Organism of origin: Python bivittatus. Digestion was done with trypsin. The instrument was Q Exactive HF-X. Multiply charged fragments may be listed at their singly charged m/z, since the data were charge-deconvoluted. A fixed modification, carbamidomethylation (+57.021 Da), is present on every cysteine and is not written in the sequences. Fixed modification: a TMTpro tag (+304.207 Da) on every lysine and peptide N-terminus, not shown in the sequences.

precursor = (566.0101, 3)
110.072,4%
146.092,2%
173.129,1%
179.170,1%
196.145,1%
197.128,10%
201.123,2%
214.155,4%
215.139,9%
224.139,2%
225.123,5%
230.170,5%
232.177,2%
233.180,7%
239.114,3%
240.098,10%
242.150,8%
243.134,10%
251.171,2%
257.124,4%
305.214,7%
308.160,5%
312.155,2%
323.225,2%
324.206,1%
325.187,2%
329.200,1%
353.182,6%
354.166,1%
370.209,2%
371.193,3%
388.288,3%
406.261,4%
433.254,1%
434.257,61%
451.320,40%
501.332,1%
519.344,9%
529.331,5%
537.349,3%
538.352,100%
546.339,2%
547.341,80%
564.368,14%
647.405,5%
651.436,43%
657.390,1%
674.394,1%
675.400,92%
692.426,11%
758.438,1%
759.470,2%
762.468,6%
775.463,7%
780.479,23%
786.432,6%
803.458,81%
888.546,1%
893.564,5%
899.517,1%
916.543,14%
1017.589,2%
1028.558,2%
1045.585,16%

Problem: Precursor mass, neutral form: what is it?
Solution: The calculation (m/z − 1.00728) × 3 returns 1695.008 Da.

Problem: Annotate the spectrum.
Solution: [(451.320, "y1"), (538.352, "y2"), (651.436, "y3"), (780.479, "y4"), (893.564, "y5"), (434.257, "b1"), (547.341, "b2"), (675.400, "b3"), (803.458, "b4"), (916.543, "b5"), (1045.585, "b6"), (762.468, "y4-H2O"), (529.331, "b2-H2O"), (657.390, "b3-H2O"), (786.432, "b4-NH3"), (899.517, "b5-NH3"), (1028.558, "b6-NH3"), (406.261, "a1"), (519.344, "a2"), (647.405, "a3"), (775.463, "a4"), (888.546, "a5"), (1017.589, "a6"), (173.129, "int IS-CO"), (201.123, "int IS"), (214.155, "int IQ-CO"), (215.139, "int LE-CO"), (225.123, "int LE-H2O"), (242.150, "int IQ"), (243.134, "int LE"), (257.124, "int QQ"), (353.182, "int QLE-H2O"), (370.209, "int IQQ"), (371.193, "int QLE"), (305.214, "intact tag")]

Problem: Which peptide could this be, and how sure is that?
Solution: EIQQLEISK
Match probability: 0.99

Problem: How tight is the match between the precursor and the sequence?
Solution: Error in ppm: +1.2 (calculated m/z 566.0094).